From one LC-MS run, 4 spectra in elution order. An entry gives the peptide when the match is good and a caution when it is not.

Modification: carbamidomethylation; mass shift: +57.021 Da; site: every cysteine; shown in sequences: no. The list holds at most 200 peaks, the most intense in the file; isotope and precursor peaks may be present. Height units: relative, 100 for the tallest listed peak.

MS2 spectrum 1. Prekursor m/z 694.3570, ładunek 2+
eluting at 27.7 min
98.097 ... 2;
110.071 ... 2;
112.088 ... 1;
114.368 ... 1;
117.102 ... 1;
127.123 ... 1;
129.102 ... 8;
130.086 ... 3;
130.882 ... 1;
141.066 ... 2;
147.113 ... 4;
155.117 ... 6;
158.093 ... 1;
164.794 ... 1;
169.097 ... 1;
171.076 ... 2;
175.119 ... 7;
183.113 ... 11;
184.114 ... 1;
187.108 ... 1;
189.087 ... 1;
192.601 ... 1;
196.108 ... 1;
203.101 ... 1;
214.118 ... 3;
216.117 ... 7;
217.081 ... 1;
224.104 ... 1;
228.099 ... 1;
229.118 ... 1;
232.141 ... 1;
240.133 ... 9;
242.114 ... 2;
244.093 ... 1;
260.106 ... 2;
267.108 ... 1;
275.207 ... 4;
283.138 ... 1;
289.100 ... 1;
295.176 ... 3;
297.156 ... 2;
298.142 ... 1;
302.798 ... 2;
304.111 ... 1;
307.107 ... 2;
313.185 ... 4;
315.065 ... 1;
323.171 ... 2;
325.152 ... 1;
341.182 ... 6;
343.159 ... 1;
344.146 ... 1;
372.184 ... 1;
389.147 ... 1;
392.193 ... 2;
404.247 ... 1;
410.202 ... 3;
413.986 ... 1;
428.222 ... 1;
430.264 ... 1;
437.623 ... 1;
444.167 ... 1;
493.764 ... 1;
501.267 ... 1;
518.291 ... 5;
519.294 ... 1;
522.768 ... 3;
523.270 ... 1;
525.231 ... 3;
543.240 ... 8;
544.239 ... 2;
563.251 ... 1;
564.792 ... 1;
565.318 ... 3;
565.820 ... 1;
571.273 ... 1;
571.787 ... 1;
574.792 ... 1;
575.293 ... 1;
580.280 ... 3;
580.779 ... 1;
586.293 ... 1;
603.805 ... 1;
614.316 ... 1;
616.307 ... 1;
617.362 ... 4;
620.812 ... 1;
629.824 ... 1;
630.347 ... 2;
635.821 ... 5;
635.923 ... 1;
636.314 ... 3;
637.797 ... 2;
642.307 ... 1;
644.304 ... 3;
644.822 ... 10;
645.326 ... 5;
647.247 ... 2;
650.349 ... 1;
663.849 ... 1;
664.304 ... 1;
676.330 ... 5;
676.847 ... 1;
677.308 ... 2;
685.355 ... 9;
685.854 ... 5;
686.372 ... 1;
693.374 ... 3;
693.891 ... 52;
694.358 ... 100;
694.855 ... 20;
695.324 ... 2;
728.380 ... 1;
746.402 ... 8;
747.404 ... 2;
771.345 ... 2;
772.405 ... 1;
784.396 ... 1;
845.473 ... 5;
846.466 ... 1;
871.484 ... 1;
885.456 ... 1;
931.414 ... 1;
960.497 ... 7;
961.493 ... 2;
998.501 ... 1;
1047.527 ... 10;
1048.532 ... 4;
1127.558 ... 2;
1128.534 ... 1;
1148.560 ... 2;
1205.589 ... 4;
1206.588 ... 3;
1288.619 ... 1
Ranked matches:
- VNVDGRETREGR	0.65
Peak identities:
  112.088 Imm-R-NH3
  158.093 y1-NH3
  175.119 y1
  196.108 b2-H2O
  214.118 b2
  232.141 y2
  295.176 b3-H2O
  313.185 b3
  410.202 b4-H2O
  428.222 VDGR internal
  635.821 y11-H2O²⁺
  636.314 y11-NH3²⁺
  644.822 y11²⁺
  645.326 y11²⁺ isotope
  685.355 prec-H2O²⁺
  685.854 prec-H2O²⁺ isotope
  694.358 prec²⁺
  694.855 prec²⁺ isotope
  885.456 y7-H2O
  960.497 y8
  961.493 y8 isotope
  1288.619 y11

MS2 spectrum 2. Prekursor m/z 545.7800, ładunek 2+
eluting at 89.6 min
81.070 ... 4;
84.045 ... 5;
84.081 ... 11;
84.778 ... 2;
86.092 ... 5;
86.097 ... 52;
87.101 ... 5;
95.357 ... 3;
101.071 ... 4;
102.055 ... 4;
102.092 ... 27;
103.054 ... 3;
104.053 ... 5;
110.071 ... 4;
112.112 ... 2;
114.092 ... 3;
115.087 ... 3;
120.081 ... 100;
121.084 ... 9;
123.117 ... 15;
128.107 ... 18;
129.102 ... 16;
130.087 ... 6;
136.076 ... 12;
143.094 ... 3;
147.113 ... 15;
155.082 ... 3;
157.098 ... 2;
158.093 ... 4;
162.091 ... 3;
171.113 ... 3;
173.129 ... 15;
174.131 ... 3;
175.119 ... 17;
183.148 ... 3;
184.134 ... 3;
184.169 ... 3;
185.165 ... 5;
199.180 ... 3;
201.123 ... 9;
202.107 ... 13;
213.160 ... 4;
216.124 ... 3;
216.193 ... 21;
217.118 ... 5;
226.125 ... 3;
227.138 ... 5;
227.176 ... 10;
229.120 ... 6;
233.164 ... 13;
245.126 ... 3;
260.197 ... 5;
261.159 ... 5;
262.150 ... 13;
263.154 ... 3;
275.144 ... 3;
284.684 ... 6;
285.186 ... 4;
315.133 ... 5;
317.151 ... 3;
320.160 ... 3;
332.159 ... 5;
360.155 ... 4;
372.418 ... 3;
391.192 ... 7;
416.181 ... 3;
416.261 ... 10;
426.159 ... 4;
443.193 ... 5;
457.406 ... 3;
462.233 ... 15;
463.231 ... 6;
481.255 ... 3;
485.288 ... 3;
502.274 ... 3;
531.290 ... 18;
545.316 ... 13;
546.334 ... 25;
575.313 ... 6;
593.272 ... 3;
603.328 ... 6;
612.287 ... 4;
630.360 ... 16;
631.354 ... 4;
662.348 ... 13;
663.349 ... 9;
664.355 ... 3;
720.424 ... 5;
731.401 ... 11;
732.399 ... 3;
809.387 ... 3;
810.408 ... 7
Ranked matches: no confident match

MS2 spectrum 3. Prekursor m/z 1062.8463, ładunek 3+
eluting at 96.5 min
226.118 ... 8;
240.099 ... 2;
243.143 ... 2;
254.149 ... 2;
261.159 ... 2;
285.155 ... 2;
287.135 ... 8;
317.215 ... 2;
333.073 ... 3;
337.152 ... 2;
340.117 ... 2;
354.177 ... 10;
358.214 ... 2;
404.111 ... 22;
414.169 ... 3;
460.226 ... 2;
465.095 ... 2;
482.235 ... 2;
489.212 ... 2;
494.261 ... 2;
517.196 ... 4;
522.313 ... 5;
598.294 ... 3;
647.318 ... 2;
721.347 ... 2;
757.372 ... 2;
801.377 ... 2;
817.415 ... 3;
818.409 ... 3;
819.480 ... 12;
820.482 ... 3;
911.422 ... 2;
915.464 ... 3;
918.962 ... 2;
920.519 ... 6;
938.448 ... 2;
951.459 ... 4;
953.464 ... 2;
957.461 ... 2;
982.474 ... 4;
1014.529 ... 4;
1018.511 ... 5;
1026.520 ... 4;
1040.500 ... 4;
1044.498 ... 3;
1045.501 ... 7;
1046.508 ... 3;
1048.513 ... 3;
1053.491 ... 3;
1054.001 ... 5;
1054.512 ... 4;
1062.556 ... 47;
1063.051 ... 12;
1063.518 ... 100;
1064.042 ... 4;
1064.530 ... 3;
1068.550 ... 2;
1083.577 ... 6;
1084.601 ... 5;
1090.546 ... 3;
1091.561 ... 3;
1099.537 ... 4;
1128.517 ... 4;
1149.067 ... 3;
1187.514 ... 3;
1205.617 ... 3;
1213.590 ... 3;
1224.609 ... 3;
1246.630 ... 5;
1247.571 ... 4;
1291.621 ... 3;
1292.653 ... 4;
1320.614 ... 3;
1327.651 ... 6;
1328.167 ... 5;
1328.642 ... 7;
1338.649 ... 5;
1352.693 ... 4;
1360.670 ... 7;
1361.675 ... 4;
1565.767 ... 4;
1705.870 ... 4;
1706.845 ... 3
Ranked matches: unknown

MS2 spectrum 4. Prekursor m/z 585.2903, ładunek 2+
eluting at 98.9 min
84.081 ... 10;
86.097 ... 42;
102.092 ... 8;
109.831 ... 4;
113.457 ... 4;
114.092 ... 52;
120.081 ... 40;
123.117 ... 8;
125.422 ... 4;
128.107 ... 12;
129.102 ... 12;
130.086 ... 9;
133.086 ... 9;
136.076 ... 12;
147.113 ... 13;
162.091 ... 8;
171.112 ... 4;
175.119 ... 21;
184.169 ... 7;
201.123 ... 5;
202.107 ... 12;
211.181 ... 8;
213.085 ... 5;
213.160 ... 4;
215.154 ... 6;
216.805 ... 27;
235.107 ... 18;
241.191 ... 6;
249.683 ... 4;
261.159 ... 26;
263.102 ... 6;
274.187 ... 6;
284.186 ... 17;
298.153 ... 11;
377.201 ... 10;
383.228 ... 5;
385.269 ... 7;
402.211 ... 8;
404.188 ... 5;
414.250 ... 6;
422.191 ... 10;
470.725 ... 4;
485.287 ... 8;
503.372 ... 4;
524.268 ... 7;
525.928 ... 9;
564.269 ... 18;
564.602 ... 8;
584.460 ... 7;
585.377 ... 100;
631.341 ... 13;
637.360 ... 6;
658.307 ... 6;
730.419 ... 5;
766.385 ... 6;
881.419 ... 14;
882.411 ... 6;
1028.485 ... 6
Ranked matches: unknown

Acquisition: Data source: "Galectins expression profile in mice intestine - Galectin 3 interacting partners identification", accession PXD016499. Species: Mus musculus. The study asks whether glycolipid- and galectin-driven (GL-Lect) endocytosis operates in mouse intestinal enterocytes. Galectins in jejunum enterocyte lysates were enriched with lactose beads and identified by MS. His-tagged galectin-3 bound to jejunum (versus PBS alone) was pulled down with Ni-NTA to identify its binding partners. Conditions of this sample: strain: C57BL/6; material: jejunum enterocytes. Protein digestion was performed with trypsin. Fragmentation mode: HCD.